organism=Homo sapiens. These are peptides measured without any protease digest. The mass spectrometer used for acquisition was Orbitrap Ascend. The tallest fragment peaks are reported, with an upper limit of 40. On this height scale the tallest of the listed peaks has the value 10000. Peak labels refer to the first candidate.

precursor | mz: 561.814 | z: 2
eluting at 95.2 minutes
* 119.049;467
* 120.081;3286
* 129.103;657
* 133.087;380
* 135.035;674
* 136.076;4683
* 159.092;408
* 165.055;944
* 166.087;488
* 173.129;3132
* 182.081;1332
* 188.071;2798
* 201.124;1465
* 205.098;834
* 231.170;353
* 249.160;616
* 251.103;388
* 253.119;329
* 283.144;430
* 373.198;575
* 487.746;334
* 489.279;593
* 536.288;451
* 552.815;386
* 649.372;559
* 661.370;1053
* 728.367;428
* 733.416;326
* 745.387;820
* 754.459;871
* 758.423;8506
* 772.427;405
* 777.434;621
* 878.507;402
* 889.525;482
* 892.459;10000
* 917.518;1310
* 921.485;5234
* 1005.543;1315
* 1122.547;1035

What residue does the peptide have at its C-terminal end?
V = valine.

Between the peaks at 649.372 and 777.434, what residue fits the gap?
The spacing of 128.062 matches glutamine (Q), whose residue mass is 128.059.

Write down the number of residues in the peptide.
Residue count: 9.

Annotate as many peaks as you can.
120.08 is Imm-F | 136.08 is Imm-Y | 231.17 is y2 | 536.29 is b4 | 552.82 is precursor-H2O++ | 649.37 is b5 | 745.39 is int(PKYIQD) | 777.43 is b6 | 878.51 is y7 | 892.46 is b7 | 1005.54 is b8

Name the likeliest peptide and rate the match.
FPKYIQDIV
Posterior probability: 0.99